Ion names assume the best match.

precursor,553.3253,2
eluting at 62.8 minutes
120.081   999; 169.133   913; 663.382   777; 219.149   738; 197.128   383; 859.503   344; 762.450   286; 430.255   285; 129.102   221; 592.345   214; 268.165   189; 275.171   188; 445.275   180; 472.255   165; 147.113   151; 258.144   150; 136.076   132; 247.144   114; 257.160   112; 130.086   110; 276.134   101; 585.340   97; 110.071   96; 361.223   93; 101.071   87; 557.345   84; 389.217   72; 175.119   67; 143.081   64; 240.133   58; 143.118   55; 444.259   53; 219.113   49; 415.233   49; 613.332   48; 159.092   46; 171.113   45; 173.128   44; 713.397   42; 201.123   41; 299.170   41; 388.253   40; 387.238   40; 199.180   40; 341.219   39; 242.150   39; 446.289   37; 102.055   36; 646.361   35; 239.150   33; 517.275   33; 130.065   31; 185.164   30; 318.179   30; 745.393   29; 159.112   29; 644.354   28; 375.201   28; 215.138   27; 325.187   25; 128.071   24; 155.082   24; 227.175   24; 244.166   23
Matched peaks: {"immonium Q": 101.071, "immonium F": 120.081, "y1-H2O": 129.102, "y1-NH3": 130.086, "int VA-CO": 143.118, "y1": 147.113, "int VP-CO": 169.133, "int VA": 171.113, "int VP": 197.128, "int AF": 219.113, "a2": 219.149, "int IQ": 242.150, "b2": 247.144, "y2-H2O": 257.160, "y2-NH3": 258.144, "int PVA": 268.165, "y2": 275.171, "int AFG": 276.134, "int GIQ": 299.170, "int VAF": 318.179, "int VAFG": 375.201, "y3": 388.253, "int AFGI": 389.217, "int PVAF": 415.233, "y8^2": 430.255, "y4": 445.275, "int PVAFG": 472.255, "int PVAFGI": 585.340, "y5": 592.345, "y6-NH3": 646.361, "y6": 663.382, "y7": 762.450, "y8": 859.503}
Best hit: FVPVAFGIQK (secure, 99%)
Molecular formula: C55H84N12O12
Calculated mass: 1104.6332 Da
Mass error: +2.6 ppm
Share of listed intensity explained: 84%
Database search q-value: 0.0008
Source protein: Probable elongation factor 1-delta (eEF1delta, Q9VL18)
Position in protein: 208-217

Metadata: The biological material was derived from Drosophila melanogaster. Enzymatic digestion was performed using trypsin. Run on Q Exactive, fragmented with HCD.